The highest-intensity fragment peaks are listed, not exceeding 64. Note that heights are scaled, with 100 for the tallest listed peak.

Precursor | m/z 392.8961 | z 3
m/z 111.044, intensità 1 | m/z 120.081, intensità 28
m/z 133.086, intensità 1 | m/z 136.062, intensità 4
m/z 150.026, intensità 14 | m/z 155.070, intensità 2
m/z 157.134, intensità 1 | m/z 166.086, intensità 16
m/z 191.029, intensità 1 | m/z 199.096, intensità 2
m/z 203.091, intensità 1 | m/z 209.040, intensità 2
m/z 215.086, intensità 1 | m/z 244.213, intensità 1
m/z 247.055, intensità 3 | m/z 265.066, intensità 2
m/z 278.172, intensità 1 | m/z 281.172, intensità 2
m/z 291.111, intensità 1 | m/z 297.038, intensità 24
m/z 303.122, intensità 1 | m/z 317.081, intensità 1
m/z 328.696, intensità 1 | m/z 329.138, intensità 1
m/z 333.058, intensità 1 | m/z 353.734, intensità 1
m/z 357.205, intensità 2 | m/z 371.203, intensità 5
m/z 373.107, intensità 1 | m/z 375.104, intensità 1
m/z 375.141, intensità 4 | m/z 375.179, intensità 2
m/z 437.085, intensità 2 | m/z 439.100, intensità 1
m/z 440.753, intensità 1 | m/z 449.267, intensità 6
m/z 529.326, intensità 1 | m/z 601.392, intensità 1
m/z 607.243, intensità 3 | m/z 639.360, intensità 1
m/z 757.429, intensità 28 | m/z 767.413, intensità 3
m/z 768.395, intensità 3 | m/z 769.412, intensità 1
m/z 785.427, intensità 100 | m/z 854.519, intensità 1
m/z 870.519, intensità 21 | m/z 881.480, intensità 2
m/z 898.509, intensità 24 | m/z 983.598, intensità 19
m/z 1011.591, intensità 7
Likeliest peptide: RLRETEILF - 99%
Modified residues: none | Elemental formula: C53H89N15O15 | Calculated mass: 1175.6663 Da | Precursor mass error: +0.2 ppm | Explained intensity: 72% | Protein match: Nucleolar protein 6 (NOL6, Q9H6R4) | Order taken from the database: R1-E4
What each peak is: y1 166.086, b4²⁺ 278.172, b5²⁺ 328.696, b6 785.427, b7 898.509, b8 1011.591, b5-NH3 639.360, b6-H2O 767.413, b6-NH3 768.395, b7-NH3 881.480, b7-H2O²⁺ 440.753, a6 757.429, a7 870.519, a8 983.598, F immonium 120.081

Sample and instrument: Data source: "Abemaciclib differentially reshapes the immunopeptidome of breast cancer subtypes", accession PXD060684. The sample originates from Homo sapiens. The study examines how the CDK4/6 inhibitor abemaciclib remodels the MHC class I immunopeptidome of breast cancer cells. This dataset covers HR+ CAMA-1 cells treated with abemaciclib or DMSO vehicle, with MHC-I associated peptides analysed by label-free LC-MS/MS. Sample conditions: strain: CAMA-1; material: cell line; health: breast adenocarcinoma (HR+); treatment: abemaciclib. Protease: none. The peptides were measured on LTQ FT.